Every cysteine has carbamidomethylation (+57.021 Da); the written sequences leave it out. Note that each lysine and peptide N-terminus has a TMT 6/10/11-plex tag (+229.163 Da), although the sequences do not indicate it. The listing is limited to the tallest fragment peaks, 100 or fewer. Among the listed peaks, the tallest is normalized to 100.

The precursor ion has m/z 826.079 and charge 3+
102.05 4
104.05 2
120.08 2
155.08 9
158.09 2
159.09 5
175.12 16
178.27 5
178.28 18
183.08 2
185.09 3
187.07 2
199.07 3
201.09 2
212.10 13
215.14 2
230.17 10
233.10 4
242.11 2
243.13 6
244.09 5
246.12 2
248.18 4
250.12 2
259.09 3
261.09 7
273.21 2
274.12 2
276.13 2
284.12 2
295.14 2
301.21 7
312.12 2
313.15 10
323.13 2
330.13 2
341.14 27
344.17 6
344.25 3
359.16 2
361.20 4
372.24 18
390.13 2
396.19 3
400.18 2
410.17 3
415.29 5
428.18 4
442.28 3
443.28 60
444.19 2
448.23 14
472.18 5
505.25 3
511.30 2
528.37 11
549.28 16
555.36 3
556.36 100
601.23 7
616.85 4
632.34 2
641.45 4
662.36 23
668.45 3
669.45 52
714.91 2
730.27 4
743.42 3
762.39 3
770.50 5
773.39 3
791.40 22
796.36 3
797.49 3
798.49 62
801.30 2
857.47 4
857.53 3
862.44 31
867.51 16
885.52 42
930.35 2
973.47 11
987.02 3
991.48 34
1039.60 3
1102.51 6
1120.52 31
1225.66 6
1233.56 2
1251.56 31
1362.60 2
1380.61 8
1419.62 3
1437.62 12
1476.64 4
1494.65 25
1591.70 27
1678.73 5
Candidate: AAAIIESPGGEMEEAELTSWR, probability 0.99
PTMs: only the fixed ones | Formula: C104[13C]4H171N26[15N]O37S | Monoisotopic mass: 2475.2154 Da | Intensity explained: 88% | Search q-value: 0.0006 | Stretches of unproven order: none
Assigned peaks: 556.36 = b4; 798.49 = b6; 443.28 = b3; 669.45 = b5; 885.52 = b7; 991.48 = y8; 1251.56 = y10; 862.44 = y7; 1120.52 = y9; 1591.70 = y14; 341.14 = int. PGGE; 1494.65 = y13; 662.36 = y5; 791.40 = y6; 372.24 = b2; 867.51 = b7-H2O; 175.12 = y1; 549.28 = y4; 448.23 = y3; 212.10 = int. PGG; 1437.62 = y12; 528.37 = a4; 973.47 = y8-H2O; 230.17 = whole tag; 155.08 = int. PG; 1380.61 = y11; 261.09 = int. EM; 301.21 = b1; 601.23 = int. PGGEME; 1225.66 = b11; 344.17 = y2-NH3; 1102.51 = y9-H2O; 243.13 = int. IE; 244.09 = int. GGE; 415.29 = a3; 472.18 = int. PGGEM; 1678.73 = y15; 159.09 = imm(W); 770.50 = a6; 102.05 = imm(E); 233.10 = int. EM-CO; 361.20 = y2; 641.45 = a5; 1476.64 = y13-H2O; 259.09 = int. EE; 344.25 = a2; 185.09 = int. SP; 857.53 = a7; 796.36 = y14^2+; 1039.60 = b9; 1419.62 = y12-H2O; 773.39 = y6-H2O; 274.12 = int. SW; 312.12 = int. EEA-H2O; 158.09 = y1-NH3; 242.11 = int. SPG; 246.12 = int. SW-CO; 1233.56 = y10-H2O; 215.14 = int. LT; 1362.60 = y11-H2O; 104.05 = imm(M); 187.07 = int. GE; 201.09 = int. EA; 273.21 = a1; 183.08 = int. EA-H2O; 330.13 = int. EEA; 390.13 = int. EME

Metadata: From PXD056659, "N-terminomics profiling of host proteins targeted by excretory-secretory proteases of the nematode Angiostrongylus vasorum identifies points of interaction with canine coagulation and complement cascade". The study's record names Canis lupus familiaris and Angiostrongylus vasorum. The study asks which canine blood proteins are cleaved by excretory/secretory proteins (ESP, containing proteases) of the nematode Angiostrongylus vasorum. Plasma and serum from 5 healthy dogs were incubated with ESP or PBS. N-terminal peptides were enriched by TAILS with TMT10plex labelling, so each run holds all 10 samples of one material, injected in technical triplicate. Recorded for this sample: material: serum; health: healthy; tmt channels: Angiostrongylus vasorum ESP-treated and PBS control, 5 dogs each; extract: post-polymer N-terminal peptides (TAILS). Cleavage enzyme: trypsin. Setup: Orbitrap Fusion Lumos, HCD.